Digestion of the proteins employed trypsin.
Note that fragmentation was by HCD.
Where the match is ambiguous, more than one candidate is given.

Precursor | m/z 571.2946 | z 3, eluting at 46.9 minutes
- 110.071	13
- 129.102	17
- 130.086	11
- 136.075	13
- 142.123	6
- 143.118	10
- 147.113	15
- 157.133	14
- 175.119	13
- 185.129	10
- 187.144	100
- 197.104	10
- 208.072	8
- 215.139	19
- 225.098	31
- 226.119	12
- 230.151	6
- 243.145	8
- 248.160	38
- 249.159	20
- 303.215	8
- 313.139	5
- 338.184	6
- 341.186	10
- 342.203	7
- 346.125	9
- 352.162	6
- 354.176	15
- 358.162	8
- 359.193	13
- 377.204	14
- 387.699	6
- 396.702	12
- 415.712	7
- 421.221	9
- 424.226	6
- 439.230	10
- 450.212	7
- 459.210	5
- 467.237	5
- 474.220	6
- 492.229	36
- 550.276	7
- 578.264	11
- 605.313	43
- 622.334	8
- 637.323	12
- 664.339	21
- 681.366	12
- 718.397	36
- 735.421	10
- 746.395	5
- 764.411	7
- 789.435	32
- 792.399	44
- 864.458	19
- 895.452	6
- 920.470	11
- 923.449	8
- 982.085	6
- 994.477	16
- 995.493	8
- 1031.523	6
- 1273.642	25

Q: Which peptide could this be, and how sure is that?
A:
1. TLSHPQQMALLDQ[+0.9840]TK [99%]

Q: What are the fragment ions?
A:
147.113  y1
248.160  y2
377.204  y3
492.229  y4
605.313  y5
718.397  y6
789.435  y7
920.470  y8
1273.642  y11
637.323  y11^2+
215.139  b2
439.230  b4
664.339  b6
792.399  b7
396.702  b7^2+
994.477  b9
129.102  y1-H2O
130.086  y1-NH3
230.151  y2-H2O
359.193  y3-H2O
474.220  y4-H2O
421.221  b4-H2O
387.699  b7-H2O^2+
187.144  a2
157.133  internal AL-CO
185.129  internal AL
197.104  internal SH-CO
225.098  internal SH
226.119  internal PQ
338.184  internal LSH
342.203  internal LLD
346.125  internal DQ[+0.9840]T
354.176  internal PQQ
358.162  internal LDQ[+0.9840]
450.212  internal SHPQ
459.210  internal LDQ[+0.9840]T
110.071  imm. H

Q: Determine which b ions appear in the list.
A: b2, b4, b6, b7 and b9.